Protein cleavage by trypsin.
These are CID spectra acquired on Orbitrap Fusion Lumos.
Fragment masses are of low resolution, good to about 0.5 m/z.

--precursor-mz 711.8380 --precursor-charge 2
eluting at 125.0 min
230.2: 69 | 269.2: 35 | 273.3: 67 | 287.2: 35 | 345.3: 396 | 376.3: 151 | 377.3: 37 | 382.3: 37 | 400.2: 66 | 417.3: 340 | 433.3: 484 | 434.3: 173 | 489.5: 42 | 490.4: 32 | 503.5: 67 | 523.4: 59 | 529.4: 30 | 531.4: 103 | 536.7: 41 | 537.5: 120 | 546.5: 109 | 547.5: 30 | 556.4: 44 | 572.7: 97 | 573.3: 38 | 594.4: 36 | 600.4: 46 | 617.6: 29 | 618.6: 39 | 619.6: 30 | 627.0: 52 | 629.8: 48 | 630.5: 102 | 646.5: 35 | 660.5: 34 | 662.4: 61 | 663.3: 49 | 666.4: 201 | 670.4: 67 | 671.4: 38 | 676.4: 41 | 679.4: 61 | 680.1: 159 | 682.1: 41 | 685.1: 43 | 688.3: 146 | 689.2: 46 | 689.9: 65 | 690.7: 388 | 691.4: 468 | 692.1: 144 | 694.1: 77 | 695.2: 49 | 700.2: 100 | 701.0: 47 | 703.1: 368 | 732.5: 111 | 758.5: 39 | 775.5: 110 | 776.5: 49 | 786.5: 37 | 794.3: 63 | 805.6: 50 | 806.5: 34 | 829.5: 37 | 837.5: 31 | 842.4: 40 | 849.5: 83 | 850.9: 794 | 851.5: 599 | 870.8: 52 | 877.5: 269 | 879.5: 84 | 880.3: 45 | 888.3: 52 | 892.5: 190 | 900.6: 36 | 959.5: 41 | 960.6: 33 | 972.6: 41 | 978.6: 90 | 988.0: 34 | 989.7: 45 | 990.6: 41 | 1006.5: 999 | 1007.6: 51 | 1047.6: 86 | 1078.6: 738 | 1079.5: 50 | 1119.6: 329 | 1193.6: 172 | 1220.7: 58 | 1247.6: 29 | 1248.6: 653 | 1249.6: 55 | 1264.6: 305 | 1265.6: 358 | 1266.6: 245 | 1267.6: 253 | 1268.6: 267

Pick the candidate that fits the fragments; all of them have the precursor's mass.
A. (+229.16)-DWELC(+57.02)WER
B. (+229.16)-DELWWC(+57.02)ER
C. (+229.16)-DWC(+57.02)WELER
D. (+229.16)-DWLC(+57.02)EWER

Answer: C

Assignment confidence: secure
Fragment assignments: y2-NH3 at 287.2; b1 at 345.3; y3 at 417.3; y4-NH3 at 529.4; b2 at 531.4; y4 at 546.5; y4 13C at 547.5; b3 at 691.4; prec-H2O²⁺ at 703.1; y5 at 732.5; b4 at 877.5; y6 at 892.5; a5 at 978.6; b5 at 1006.5; b5 13C at 1007.6; y7 at 1078.6; y7 13C at 1079.5; b6 at 1119.6; a7 at 1220.7; b7 at 1248.6; b7 13C at 1249.6